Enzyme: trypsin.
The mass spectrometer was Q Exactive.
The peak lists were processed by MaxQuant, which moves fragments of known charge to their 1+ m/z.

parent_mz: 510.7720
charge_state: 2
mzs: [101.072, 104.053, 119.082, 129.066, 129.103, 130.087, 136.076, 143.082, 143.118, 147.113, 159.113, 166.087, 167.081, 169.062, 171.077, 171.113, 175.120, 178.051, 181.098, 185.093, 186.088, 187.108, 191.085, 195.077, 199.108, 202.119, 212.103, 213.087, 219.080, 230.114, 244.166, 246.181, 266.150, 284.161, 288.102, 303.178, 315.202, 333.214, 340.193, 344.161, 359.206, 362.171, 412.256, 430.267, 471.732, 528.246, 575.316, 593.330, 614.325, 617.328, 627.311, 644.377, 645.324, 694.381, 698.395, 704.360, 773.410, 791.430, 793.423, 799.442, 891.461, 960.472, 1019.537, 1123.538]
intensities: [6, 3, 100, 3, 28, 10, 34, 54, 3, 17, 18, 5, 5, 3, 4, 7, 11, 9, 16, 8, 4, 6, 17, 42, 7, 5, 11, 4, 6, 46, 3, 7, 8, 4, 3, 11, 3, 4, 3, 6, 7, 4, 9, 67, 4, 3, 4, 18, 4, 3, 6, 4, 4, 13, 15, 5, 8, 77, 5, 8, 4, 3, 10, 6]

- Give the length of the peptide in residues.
  9 residues long.

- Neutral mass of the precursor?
  Mass (neutral) 1019.529 Da, computed as (m/z − 1.00728) × 2.

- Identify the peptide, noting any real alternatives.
  TQPTYPSVK
Reliability: confident, 99%
Alternative assignments: none close

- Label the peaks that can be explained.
  imm Q 101.072 | y1-H2O+ 129.103 | y1-NH3+ 130.087 | imm Y 136.076 | y1+ 147.113 | internal SV-CO 159.113 | internal PS-H2O 167.081 | internal PT-CO 171.113 | internal PT-H2O 181.098 | internal PS 185.093 | internal SV 187.108 | internal PT 199.108 | a2+ 202.119 | b2-H2O+ 212.103 | b2-NH3+ 213.087 | b2+ 230.114 | y2+ 246.181 | internal PSV-H2O 266.150 | internal PSV 284.161 | y3-H2O+ 315.202 | y3+ 333.214 | internal PTY-H2O 344.161 | internal PTY 362.171 | y4-H2O+ 412.256 | y4+ 430.267 | y5-H2O+ 575.316 | y5+ 593.330 | internal PTYPSV 645.324 | y6+ 694.381 | y7+ 791.430

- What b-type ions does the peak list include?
  b2.

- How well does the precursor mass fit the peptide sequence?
  The computed m/z is 510.7717; the error is therefore +0.7 ppm.

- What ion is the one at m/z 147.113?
  For m/z 147.113, the assignment is y1+: the last residue (K), charge 1+.